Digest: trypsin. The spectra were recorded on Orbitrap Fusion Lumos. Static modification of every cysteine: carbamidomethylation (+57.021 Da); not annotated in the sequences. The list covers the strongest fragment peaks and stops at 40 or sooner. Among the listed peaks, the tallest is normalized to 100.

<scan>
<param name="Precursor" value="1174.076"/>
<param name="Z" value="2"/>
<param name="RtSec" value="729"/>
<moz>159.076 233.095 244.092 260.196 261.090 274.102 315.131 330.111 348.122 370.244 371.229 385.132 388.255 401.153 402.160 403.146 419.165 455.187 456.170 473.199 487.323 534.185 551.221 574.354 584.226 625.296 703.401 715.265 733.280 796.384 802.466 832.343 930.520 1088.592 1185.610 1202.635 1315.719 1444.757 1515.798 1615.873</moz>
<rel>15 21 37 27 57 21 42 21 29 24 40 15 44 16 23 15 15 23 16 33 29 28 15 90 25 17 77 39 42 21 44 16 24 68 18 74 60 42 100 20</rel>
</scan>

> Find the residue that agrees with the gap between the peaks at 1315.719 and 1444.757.
Here the gap is 129.038, a match for glutamate (E) with its residue mass of 129.043.

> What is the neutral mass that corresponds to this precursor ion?
2346.137 Da, i.e. (m/z − 1.00728) × 2.

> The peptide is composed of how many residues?
22 amino acid residues.

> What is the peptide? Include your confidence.
1. MESADQAVAELNGTQVESVQLK (prob. 99%)

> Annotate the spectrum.
1515.798 = y14 | 574.354 = y5 | 703.401 = y6 | 1202.635 = y11 | 1088.592 = y10 | 1315.719 = y12 | 261.090 = b2 | 802.466 = y7 | 388.255 = y3 | 733.280 = b7 | 315.131 = ADQ internal | 1444.757 = y13 | 371.229 = y3-NH3 | 715.265 = b7-H2O | 244.092 = DQ internal | 487.323 = y4 | 348.122 = b3 | 534.185 = b5 | 260.196 = y2 | 370.244 = y3-H2O | 930.520 = y8 | 402.160 = SADQ internal | 330.111 = b3-H2O | 233.095 = a2 | 274.102 = SAD internal | 1185.610 = y11-NH3 | 401.153 = b4-H2O | 832.343 = b8 | 159.076 = SA internal | 403.146 = ESAD internal